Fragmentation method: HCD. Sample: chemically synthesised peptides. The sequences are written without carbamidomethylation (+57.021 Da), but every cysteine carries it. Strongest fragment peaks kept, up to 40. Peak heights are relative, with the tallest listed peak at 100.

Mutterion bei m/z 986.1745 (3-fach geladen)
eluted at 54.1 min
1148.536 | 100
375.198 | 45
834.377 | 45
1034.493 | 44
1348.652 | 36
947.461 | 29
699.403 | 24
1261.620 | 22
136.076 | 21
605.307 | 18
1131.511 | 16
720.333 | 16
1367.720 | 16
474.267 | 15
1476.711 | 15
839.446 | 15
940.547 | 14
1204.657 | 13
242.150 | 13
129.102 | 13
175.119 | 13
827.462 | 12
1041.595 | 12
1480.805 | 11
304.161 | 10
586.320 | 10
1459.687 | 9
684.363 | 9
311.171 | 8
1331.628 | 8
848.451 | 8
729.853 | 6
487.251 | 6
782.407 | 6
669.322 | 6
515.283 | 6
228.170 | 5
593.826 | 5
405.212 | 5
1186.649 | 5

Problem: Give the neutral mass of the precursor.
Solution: Multiplying (m/z − 1.00728) by 3 gives a neutral mass of 2955.502 Da.

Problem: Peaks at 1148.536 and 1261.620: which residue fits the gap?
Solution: A gap of 113.084 fits leucine or isoleucine (L/I), residue mass 113.084.

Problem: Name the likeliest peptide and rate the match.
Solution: VKSAEAIQLTYYLQSINSLNDMVAER
Posterior probability: 0.98

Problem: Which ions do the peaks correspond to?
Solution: 175.119 y1, 304.161 y2, 375.198 y3, 474.267 y4, 605.307 y5, 720.333 y6, 834.377 y7, 947.461 y8, 1034.493 y9, 1148.536 y10, 1261.620 y11, 1348.652 y12, 1476.711 y13, 228.170 b2, 515.283 b5, 586.320 b6, 699.403 b7, 827.462 b8, 940.547 b9, 1041.595 b10, 1204.657 b11, 1367.720 b12, 684.363 b12++, 1480.805 b13, 848.451 b15++, 1131.511 y10-NH3, 1331.628 y12-NH3, 1459.687 y13-NH3, 729.853 y13-H2O++, 1186.649 b11-H2O, 593.826 b11-H2O++, 839.446 b15-H2O++, 242.150 internal IQ, 405.212 internal YLQ, 136.076 immonium Y

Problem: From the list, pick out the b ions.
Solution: b2, b5, b6, b7, b8, b9, b10, b11, b12, b13 and b15.

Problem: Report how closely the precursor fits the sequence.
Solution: From the calculated m/z, 986.1743, an error of +0.2 ppm follows.

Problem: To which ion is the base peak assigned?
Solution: The ion y10 gives the peak at m/z 1148.536; it corresponds to the last 10 residues (NSLNDMVAER), charge 1+.